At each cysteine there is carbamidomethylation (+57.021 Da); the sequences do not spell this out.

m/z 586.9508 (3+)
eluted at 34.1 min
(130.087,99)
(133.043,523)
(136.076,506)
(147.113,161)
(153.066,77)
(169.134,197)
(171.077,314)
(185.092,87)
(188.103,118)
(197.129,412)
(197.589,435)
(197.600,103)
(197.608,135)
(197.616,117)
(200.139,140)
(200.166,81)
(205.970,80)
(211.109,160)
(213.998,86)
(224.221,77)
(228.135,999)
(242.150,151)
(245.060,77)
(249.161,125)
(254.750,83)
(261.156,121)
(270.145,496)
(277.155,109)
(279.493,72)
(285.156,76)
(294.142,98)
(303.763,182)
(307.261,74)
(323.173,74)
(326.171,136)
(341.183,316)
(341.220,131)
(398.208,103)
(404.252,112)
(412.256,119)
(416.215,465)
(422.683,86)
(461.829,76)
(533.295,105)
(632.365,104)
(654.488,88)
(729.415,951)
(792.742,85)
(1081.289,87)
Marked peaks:
- y1 +K, 147.113
- y4 +ASV, 404.252
- y5 +E, 533.295
- y6 +V, 632.365
- y7 +P, 729.415
- b2 +VQ, 228.135
- y1-NH3, 130.087
- b2-NH3, 211.109
- a2, 200.139
- internal PVE, 326.171
- C(cam) immonium, 133.043
Best match: VQVQDNEGCPVEASVK
Probability: 0.90
Theoretical neutral mass: 1757.8254 Da
Mass error: +2.9 ppm
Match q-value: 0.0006
From protein: Filamin A (FLNA, F7BH02)
Protein positions: 709-724
Species: Equus caballus
Order taken from the database: V1-Q2, V3-C9, A13-V15

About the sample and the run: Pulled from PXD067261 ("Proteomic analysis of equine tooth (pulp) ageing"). In terms of species, the sample is from Equus caballus. Recorded for this sample: material: dental pulp of cheek tooth; extract: guanidine hydrochloride extract. Protease for the digest: trypsin. Acquired on Q Exactive HF.